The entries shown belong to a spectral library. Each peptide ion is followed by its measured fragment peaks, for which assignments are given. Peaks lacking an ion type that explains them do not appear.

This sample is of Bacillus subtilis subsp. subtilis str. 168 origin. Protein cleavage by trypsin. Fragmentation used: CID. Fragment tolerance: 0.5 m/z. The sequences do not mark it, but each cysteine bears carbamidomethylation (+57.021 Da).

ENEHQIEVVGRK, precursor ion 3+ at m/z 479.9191
279.7 Th, 483 [y5²⁺]
356.0 Th, 98 [b3-NH3 or y9³⁺]
360.2 Th, 686 [y3]
361.3 Th, 89 [y3 iso1]
440.8 Th, 230 [b7²⁺]
455.9 Th, 88 [y8-H2O²⁺]
459.2 Th, 1000 [y4]
460.3 Th, 214 [y4 iso1]
464.9 Th, 241 [y8²⁺]
473.8 Th, 373 [precursor-H2O³⁺]
533.4 Th, 327 [y9²⁺]
558.3 Th, 817 [y5]
559.3 Th, 144 [y5 iso1]
598.1 Th, 246 [y10²⁺]
620.2 Th, 250 [b5-H2O]
621.4 Th, 87 [b5-H2O iso1]
637.5 Th, 137 [b11-H2O²⁺]
961.4 Th, 247 [b8-H2O]
962.4 Th, 129 [b8-H2O iso1]
Est. probability: 99%